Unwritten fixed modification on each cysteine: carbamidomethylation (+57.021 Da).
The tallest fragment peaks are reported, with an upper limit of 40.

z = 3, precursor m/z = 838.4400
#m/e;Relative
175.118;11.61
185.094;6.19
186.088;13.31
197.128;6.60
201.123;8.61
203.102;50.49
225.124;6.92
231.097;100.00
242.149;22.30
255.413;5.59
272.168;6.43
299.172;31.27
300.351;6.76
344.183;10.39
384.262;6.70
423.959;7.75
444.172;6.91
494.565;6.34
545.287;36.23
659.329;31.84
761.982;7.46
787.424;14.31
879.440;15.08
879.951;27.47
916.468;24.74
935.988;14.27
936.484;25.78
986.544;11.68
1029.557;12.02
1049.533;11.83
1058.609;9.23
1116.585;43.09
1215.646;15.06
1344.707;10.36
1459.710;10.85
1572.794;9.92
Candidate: TELQGLIGQLDEVSLEKNPCIR picked at isotope +1 [fairly confident, 85%]; else something else [doubtful, 15%]
Modifications: only the fixed ones
Calculated monoisotopic mass: 2511.3003 Da
Share of listed intensity explained: 79%
Bond coverage: 15 of 21
From protein: BAG family molecular chaperone regulator 5 (BAG5, Q9UL15)
Precursor neutral mass: 2512.298 Da (M+1 peak)
Order taken from the database: T1-E2, Q4-L6, G8-Q9, P19-I21
Peak assignments:
  175.118 y1
  545.287 y4
  659.329 y5
  787.424 y6
  916.468 y7
  1029.557 y8
  1116.585 y9
  1215.646 y10
  1344.707 y11
  1459.710 y12
  1572.794 y13
  879.440 y15^2
  935.988 y16^2
  231.097 b2
  344.183 b3
  203.102 a2
  186.088 internal QG
  201.123 internal SL
  242.149 internal LQ
  299.172 internal LQG
  936.484 y16^2+i

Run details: The sample was sourced from Homo sapiens. Experimental condition: material: cultured cells; fraction: HILIC fraction 13. Proteins were digested with trypsin. Fragmentation mode: HCD.